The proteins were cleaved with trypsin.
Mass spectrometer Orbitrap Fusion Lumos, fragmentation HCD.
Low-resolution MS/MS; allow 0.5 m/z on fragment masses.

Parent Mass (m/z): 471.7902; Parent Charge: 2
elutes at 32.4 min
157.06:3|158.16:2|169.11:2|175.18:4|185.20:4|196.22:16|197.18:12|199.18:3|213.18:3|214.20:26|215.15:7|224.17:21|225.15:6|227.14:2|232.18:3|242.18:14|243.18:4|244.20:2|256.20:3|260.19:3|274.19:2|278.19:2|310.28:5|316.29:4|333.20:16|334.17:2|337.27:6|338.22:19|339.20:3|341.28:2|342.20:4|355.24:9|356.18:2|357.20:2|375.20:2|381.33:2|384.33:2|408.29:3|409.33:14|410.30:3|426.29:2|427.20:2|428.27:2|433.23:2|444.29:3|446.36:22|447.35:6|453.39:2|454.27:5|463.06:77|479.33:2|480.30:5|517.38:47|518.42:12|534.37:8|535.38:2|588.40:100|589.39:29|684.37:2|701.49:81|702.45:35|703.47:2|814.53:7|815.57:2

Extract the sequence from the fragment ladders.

The uncharged mass of the precursor at m/z 471.7902 (2+) is 941.566 Da.

y series, read from the C-terminus, beginning at water plus a proton (19.018):
y1 175.18: +156.16 = R
y2 232.18: +57.00 = G
y3 333.20: +101.02 = T
y4 446.36: +113.16 = L/I
y5 517.38: +71.02 = A
y6 588.40: +71.02 = A
y7 701.49: +113.09 = L/I
y8 814.53: +113.04 = L/I
Gap from the last y ion to MH+: 128.04 = K/Q

b fragments, read from the N-terminus, starting with one proton (1.007):
b2 242.18: +241.17 = a gap that may be K/Q + L/I (this step gives no order)
b3 355.24: +113.06 = L/I
b4 426.29: +71.05 = A

The matching sequence is QLIAAITGR, which has a calculated mass of 941.566 Da. The steps do not tell L from I or K from Q, so the letters chosen there are not shown by the ladders.

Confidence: 0.99
Assigned peaks: {"157.06": "y1-H2O", "175.18": "y1", "214.20": "a2 or y2-H2O", "224.17": "b2-H2O", "232.18": "y2", "242.18": "b2", "316.29": "y3-NH3", "333.20": "y3", "337.27": "b3-H2O", "338.22": "b3-NH3", "355.24": "b3", "356.18": "b3 M+1", "408.29": "b4-H2O", "409.33": "b4-NH3", "410.30": "b4-NH3 M+1", "426.29": "b4", "446.36": "y4", "447.35": "y4 M+1", "463.06": "precursor-H2O²⁺", "479.33": "b5-H2O", "480.30": "b5-NH3", "517.38": "y5", "518.42": "y5 M+1", "588.40": "y6", "589.39": "y6 M+1", "701.49": "y7", "702.45": "y7 M+1", "814.53": "y8", "815.57": "y8 M+1"}